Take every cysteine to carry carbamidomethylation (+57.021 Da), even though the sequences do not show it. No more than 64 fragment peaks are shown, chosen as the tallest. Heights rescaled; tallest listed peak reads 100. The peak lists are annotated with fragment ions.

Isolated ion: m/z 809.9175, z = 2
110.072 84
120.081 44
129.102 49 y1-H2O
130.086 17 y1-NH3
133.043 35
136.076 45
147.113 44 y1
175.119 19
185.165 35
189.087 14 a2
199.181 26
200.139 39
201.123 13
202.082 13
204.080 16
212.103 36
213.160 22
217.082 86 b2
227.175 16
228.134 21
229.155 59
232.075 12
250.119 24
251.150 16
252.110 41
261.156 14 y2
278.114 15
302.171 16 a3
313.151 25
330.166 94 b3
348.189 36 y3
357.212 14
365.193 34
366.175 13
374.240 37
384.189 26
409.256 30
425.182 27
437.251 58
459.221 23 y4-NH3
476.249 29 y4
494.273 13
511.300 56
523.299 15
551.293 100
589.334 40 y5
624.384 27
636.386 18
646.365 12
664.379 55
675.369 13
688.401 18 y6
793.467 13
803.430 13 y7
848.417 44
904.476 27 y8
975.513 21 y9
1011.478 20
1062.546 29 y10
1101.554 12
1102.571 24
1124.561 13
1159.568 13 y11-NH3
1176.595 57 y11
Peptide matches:
  TDIINSATDVLQSNK 0.99
PTMs: none | Chemical formula: C67H115N19O27 | Mass error: -0.3 ppm | Explained intensity: 32% | Bonds covered: 13 of 14 | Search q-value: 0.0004 | Observed mass: 1617.820 Da | Order not shown by the fragments: T1-D2

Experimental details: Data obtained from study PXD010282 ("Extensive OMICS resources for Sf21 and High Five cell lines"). The study's record names Spodoptera frugiperda and Trichoplusia ni. Sample details: strain: Sf21; material: cells; extract: tryptic peptides, high pH reversed-phase prefractionated; method: MaxQuant Andromeda peak list, HCD FTMS. Proteins were proteolysed with trypsin. The peak lists were processed by MaxQuant, which moves fragments of known charge to their 1+ m/z.